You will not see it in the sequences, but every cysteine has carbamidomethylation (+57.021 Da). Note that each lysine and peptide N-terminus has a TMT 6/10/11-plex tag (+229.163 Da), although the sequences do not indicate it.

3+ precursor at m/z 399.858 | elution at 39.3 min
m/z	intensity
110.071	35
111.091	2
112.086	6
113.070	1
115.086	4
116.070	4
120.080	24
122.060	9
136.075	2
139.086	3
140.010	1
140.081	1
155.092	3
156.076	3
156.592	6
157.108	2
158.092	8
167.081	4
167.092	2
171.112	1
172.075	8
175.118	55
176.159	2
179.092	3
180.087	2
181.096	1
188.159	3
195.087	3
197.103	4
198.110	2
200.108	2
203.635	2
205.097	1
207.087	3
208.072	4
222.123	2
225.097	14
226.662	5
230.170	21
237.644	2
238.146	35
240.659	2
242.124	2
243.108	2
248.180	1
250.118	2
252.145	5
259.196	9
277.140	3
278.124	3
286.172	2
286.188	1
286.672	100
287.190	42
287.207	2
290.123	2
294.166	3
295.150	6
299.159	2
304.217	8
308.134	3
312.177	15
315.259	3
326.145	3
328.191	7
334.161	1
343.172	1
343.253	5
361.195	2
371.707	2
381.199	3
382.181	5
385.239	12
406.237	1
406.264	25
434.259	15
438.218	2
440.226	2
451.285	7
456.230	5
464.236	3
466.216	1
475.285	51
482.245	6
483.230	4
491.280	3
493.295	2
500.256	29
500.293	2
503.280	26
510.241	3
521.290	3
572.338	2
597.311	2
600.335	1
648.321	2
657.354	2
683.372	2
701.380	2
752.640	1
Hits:
  GS[Phospho]FGEVHR - 75%
  GFS[Phospho]GEVHR - 10%
  something else - 15%
The order of two neighbouring residues is in doubt.
Marked peaks under the best match: 175.118: y1, 287.190: b1, 110.071: imm H, 503.280: b3-H3PO4, 120.080: imm F, 230.170: cleaved tag, 312.177: y2, 259.196: a1, 158.092: y1-NH3, 156.592: y2 2+, 295.150: y2-NH3, 112.086: imm R-NH3, 294.166: y2-H2O, 157.108: y1-H2O, 597.311: y5, 299.159: y5 2+

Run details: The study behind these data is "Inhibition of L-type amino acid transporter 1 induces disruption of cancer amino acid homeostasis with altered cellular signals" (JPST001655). The specimen is from Homo sapiens. Recorded for this sample: material: biliary tract cancer cells; strain: KKU-055; time: 30 min; extract: Fe(III)-IMAC phosphopeptide enrichment. The proteins were cleaved with trypsin. The measurements were made on Q Exactive.